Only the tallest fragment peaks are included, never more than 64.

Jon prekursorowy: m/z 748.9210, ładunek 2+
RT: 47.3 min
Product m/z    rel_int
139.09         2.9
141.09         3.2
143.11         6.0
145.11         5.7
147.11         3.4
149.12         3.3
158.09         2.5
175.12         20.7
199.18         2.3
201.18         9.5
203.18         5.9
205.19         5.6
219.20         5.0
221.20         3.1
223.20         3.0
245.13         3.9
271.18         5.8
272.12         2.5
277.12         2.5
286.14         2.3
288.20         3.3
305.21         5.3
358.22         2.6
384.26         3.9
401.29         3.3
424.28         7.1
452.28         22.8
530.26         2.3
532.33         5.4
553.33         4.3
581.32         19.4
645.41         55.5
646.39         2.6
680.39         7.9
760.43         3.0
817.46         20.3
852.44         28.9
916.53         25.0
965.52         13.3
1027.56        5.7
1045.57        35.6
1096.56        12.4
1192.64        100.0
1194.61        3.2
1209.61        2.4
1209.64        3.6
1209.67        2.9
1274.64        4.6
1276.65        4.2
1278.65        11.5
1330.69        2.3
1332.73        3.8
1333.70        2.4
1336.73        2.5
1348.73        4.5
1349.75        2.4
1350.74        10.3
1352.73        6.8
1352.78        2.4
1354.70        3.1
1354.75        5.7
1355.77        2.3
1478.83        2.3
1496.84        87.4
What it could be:
- (itraq8)-FEVGDIMLIR | 99%
Modifications: an iTRAQ 8-plex tag on the N-terminus
Chemical formula: C61[13C]7H113N16[15N]O18S
Calculated monoisotopic mass: 1495.8375 Da
Matched intensity: 62%
Protein's organism: Felis catus
Neutral mass: 1495.827 Da
Residues whose order the peaks leave open: none
Peaks accounted for:
mz,ion
158.09,y1-NH3+
175.12,y1+
245.13,IM internal
271.18,y2-NH3+
272.12,VGD internal
288.20,y2+
305.21,whole tag
358.22,IML internal
384.26,y3-NH3+
401.29,y3+
424.28,a1+
452.28,b1+
532.33,y4+
553.33,a2+
581.32,b2+
645.41,y5+
680.39,b3+
760.43,y6+
817.46,y7+
852.44,b5+
916.53,y8+
965.52,b6+
1027.56,y9-H2O+
1045.57,y9+
1096.56,b7+
1209.64,b8+
1496.84,prec+

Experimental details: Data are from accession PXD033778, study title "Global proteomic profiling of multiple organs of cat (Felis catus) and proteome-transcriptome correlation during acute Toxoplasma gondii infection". Sample from Felis catus. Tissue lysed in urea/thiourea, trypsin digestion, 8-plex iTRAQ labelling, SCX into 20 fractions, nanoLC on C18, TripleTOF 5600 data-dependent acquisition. Sample details: time: 7 days post-infection. Protein cleavage by trypsin. Data acquired on TripleTOF 5600.